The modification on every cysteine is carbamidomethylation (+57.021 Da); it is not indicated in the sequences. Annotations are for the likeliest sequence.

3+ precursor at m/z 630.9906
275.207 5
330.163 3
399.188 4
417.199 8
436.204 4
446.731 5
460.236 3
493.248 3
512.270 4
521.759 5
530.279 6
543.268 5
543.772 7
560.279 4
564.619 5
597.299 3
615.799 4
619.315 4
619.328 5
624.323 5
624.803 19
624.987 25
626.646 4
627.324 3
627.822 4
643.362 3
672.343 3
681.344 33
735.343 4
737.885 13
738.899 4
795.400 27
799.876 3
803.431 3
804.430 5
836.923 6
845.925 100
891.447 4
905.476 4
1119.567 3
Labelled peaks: [(275.207, "y2 +KK"), (891.447, "y7"), (1119.567, "y9 +ID"), (560.279, "y9 2+"), (624.803, "y10 2+ +E"), (681.344, "y11 2+ +L"), (737.885, "y12 2+ +I"), (795.400, "y13 2+ +D"), (845.925, "y14 2+ +T"), (417.199, "b4"), (530.279, "b5 +I"), (643.362, "b6 +L"), (460.236, "y4-NH3"), (615.799, "y10-H2O 2+"), (672.343, "y11-H2O 2+"), (836.923, "y14-H2O 2+"), (399.188, "b4-H2O"), (512.270, "b5-H2O"), (799.876, "b14-H2O 2+"), (624.987, "parent-H2O 3+"), (330.163, "internal LTD")]
Proposed sequence: SLTDILEIDERESDKK [confident]
PTMs: none
Calculated monoisotopic mass: 1889.9582 Da
Intensity explained: 78%
Neutral mass: 1889.950 Da

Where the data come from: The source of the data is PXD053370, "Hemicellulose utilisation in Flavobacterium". The sample originates from Flavobacterium sp. F52. The sample: strain: DSM2064 (UW101); material: whole cells; medium: minimal A medium with glucose. Digestion protease: trypsin. For these measurements the instrument was Orbitrap Fusion.